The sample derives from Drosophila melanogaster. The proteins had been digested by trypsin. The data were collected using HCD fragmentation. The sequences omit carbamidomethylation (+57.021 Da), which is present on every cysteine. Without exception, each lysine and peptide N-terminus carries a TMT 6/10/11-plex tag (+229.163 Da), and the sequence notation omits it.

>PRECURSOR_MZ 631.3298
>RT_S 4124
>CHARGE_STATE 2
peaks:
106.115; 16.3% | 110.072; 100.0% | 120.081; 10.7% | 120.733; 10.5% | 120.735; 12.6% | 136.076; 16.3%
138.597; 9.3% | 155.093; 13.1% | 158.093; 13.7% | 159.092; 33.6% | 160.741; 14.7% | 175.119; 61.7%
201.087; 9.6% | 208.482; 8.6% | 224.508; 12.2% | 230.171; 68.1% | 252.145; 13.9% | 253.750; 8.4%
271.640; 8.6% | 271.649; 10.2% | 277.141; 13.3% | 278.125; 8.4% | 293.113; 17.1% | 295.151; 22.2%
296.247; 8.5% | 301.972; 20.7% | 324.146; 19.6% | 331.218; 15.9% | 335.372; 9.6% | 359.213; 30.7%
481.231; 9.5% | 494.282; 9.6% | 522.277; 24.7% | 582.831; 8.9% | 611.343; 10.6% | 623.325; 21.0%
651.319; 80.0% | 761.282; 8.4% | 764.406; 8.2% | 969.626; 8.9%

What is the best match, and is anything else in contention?
1. EYEIWHR: 90%

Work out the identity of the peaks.
110.072 = imm(H) | 136.076 = imm(Y) | 158.093 = y1-17 | 159.092 = imm(W) | 175.119 = y1 | 230.171 = intact tag | 293.113 = int YE | 295.151 = y2-17 | 324.146 = int WH | 331.218 = a1 | 359.213 = b1 | 481.231 = y3-17 | 494.282 = a2 | 522.277 = b2 | 611.343 = y4 | 623.325 = a3 | 651.319 = b3 | 764.406 = b4

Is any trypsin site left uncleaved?
There are none.

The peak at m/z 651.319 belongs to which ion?
The peak at m/z 651.319 is b3: the first 3 residues (EYE), charge 1+.

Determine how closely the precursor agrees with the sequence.
Theoretical m/z 631.3300; mass error -0.3 ppm.

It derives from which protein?
Chromodomain-helicase-DNA-binding protein Mi-2 homolog (Mi-2, O97159), residues 1755 to 1761; number of other genes with the same peptide: 1.